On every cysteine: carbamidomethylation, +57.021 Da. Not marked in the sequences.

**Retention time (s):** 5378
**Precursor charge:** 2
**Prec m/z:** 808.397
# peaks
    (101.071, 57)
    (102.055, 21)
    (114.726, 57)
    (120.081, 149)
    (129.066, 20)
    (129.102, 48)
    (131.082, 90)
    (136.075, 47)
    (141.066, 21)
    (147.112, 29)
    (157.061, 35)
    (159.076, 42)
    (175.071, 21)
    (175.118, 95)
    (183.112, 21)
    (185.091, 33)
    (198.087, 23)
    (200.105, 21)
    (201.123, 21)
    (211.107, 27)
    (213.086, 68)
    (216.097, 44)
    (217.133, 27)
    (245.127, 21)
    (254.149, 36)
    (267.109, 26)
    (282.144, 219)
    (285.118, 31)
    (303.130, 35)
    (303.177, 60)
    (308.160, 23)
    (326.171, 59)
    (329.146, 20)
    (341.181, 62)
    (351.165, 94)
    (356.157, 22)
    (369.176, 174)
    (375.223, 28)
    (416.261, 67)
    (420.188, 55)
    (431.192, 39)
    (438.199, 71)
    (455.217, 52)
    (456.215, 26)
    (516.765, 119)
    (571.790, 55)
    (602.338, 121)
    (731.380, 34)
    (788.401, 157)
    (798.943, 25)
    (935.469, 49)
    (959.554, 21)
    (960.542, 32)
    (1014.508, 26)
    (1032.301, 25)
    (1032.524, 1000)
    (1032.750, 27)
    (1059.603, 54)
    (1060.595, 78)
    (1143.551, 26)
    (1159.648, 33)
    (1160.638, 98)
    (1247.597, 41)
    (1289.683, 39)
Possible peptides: {"(pyro)-QVASSQPFGEWLQR": "99%"}
Mods: cyclisation to pyroglutamate on the N-terminus
Chemical formula: C73H106N20O22
Share of listed intensity explained: 74%
Cleavages seen: 11 of 13
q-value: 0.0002
Precursor neutral mass: 1614.779 Da
Order taken from the database: Q1-V2, S5-Q6
Interpreted peaks: 1032.524 (y8); 282.144 (b3); 369.176 (b4); 788.401 (y6); 120.081 (immonium F); 602.338 (y4); 516.765 (y8^2); 175.118 (y1); 351.165 (b4-H2O); 131.082 (internal-AS-CO); 438.199 (b5-H2O); 416.261 (y3); 341.181 (a4); 303.177 (y2); 101.071 (immonium Q); 571.790 (y9-H2O^2); 935.469 (y7); 216.097 (internal-SQ); 159.076 (internal-AS); 431.192 (internal-PFGE); 254.149 (a3); 157.061 (internal-SS-H2O); 303.130 (internal-SSQ); 731.380 (y5); 285.118 (internal-SSQ-H2O); 211.107 (b2); 217.133 (internal-PF-CO); 1014.508 (y8-H2O); 1143.551 (y9-NH3); 198.087 (internal-SQ-H2O); 141.066 (internal-AS-H2O); 245.127 (internal-PF); 175.071 (internal-SS); 183.112 (a2); 102.055 (immonium E)

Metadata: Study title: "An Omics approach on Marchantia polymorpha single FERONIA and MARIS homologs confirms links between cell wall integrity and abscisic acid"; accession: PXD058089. The sample analysed here came from Marchantia polymorpha. The digesting enzyme was trypsin. How were the spectra acquired? On Q Exactive Plus, using HCD.